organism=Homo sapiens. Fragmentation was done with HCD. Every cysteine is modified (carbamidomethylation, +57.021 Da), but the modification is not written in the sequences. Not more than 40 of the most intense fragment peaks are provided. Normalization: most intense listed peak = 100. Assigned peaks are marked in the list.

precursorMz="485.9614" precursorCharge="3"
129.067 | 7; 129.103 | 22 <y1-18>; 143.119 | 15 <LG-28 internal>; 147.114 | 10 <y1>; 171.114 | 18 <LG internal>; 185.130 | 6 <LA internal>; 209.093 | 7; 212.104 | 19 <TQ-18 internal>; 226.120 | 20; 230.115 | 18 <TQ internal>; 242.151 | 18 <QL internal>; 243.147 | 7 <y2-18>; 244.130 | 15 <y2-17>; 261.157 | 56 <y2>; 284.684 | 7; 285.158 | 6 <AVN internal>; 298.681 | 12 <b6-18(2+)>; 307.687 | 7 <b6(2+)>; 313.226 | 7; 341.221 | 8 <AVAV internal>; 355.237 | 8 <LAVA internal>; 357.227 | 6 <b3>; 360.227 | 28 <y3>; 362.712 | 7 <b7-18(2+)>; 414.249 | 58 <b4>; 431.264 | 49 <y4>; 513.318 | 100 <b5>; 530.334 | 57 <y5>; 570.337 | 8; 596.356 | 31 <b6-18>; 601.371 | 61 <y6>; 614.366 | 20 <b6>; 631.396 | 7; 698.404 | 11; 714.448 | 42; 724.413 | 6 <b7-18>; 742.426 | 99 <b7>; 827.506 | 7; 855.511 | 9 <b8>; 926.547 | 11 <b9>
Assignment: RSLGVTQLAVAVNK (very strong)
Elemental formula: C63H114N20O19
Calculated mass: 1454.8569 Da
Bonds covered: 11 of 13
Neutral mass: 1454.862 Da
Residues whose order the peaks leave open: R1-L3